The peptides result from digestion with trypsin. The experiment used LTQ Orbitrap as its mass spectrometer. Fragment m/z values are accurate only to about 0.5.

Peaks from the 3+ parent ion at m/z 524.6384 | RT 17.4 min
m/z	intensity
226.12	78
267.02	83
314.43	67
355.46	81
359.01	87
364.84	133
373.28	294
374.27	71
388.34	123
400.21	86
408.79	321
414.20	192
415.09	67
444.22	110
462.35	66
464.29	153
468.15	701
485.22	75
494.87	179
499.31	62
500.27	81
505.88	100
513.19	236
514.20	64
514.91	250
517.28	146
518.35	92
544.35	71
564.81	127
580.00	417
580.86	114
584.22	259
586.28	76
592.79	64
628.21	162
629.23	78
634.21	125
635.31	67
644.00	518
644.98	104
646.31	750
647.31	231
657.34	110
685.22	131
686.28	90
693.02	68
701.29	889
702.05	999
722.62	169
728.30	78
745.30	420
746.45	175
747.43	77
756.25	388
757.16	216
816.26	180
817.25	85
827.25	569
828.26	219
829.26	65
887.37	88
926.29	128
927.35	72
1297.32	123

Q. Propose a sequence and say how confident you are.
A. GIDKAVTAAVEELKK
Estimated confidence: 0.99

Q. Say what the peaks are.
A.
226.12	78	n/a
267.02	83	n/a
314.43	67	n/a
355.46	81	n/a
359.01	87	n/a
364.84	133	n/a
373.28	294	y6 2+
374.27	71	n/a
388.34	123	y3
400.21	86	n/a
408.79	321	y7 2+
414.20	192	b4 or b9 2+
415.09	67	n/a
444.22	110	y8 2+
462.35	66	n/a
464.29	153	n/a
468.15	701	y13 3+ or b5-NH3
485.22	75	b5
494.87	179	y9 2+
499.31	62	y4-H2O
500.27	81	n/a
505.88	100	y14 3+
513.19	236	n/a
514.20	64	n/a
514.91	250	n/a
517.28	146	y4
518.35	92	n/a
544.35	71	y10 2+
564.81	127	n/a
580.00	417	y11 2+
580.86	114	n/a
584.22	259	b6
586.28	76	n/a
592.79	64	b12 2+
628.21	162	y5-H2O
629.23	78	n/a
634.21	125	n/a
635.31	67	n/a
644.00	518	y12 2+
644.98	104	n/a
646.31	750	y5
647.31	231	y5 iso1
657.34	110	n/a
685.22	131	b7
686.28	90	n/a
693.02	68	n/a
701.29	889	y13 2+
702.05	999	n/a
722.62	169	n/a
728.30	78	n/a
745.30	420	y6
746.45	175	y6 iso1
747.43	77	n/a
756.25	388	b8
757.16	216	b8 iso1
816.26	180	y7
817.25	85	y7 iso1
827.25	569	b9
828.26	219	b9 iso1
829.26	65	n/a
887.37	88	y8
926.29	128	b10
927.35	72	b10 iso1
1297.32	123	n/a